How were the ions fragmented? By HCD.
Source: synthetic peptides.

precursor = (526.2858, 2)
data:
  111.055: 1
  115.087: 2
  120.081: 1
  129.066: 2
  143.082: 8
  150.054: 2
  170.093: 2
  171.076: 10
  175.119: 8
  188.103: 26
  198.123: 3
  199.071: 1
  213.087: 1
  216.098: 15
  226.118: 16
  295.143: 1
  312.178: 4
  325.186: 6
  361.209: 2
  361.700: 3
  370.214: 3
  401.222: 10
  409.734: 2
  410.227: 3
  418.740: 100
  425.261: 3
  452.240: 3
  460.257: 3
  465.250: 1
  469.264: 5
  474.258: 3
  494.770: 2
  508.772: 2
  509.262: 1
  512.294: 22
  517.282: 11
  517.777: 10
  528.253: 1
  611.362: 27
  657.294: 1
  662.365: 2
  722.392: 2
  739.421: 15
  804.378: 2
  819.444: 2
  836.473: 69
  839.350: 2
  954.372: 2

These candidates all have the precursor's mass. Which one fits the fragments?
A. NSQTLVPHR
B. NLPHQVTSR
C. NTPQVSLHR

Choice C, NTPQVSLHR. Count of matched b and y ions: 3 for A, 3 for B and 11 for C.

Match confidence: confident, 99%
Peaks accounted for: 175.119 (y1+); 188.103 (a2+); 198.123 (int. PQ-CO); 199.071 (b2-NH3+); 216.098 (b2+); 226.118 (int. PQ); 295.143 (b3-H2O+); 312.178 (y2+); 325.186 (int. PQV); 361.209 (y6-H2O++); 361.700 (y6-NH3++); 370.214 (y6++); 409.734 (y7-H2O++); 410.227 (y7-NH3++); 418.740 (y7++); 425.261 (y3+); 460.257 (y8-H2O++); 469.264 (y8++); 512.294 (y4+); 517.282 (precursor-H2O++); 517.777 (precursor-NH3++); 611.362 (y5+); 662.365 (int. PQVSLH); 739.421 (y6+); 819.444 (y7-NH3+); 836.473 (y7+)